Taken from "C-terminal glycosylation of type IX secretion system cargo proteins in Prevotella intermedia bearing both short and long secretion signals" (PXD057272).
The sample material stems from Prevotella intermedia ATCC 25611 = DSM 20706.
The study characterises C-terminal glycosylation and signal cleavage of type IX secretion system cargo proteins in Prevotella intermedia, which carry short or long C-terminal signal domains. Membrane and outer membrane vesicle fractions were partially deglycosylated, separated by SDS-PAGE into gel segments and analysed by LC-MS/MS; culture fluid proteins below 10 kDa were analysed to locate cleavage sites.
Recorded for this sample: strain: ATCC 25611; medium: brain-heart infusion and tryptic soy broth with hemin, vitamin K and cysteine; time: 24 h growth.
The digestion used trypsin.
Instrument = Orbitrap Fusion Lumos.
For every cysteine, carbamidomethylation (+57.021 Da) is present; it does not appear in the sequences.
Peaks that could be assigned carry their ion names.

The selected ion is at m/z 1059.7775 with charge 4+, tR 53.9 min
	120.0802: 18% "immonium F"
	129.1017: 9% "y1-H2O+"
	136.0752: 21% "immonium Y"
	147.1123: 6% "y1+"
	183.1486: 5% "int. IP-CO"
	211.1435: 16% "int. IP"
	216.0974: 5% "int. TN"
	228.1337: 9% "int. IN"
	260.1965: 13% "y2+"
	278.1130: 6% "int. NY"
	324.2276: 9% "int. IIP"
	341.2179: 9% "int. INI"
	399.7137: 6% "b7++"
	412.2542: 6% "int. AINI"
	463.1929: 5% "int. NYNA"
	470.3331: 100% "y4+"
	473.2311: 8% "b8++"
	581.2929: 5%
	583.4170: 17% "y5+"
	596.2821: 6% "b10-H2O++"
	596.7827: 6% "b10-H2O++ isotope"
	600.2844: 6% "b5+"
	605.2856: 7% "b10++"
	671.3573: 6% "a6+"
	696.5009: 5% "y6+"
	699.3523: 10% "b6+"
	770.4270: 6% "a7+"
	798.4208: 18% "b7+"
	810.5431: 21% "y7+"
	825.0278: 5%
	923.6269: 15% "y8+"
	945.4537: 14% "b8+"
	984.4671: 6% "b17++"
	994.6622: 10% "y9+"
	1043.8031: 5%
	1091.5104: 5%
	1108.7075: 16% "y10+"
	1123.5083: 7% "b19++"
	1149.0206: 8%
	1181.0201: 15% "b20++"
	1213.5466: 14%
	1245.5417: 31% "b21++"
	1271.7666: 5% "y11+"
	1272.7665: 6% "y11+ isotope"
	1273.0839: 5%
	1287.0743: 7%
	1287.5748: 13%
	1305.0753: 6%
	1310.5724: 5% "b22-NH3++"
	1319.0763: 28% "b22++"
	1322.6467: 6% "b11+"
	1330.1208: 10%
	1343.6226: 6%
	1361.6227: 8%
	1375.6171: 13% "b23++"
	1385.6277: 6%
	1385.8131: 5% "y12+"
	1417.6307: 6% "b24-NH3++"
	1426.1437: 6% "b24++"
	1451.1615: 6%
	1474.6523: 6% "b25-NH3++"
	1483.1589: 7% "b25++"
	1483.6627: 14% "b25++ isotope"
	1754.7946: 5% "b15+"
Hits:
1) RQNSNVVM(ox)YTLTTDDGRYDDEFLTNYNAINIIPLLK, probability 0.99
Formula: C186H291N49O62S
Share of listed intensity explained: 84%
Bonds covered: 24 of 35
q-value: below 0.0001
Measured neutral mass: 4235.081 Da
Order taken from the database: R1-N5, Y9-T10, T12-D15, G16-R17, Y18-D19, P33-L34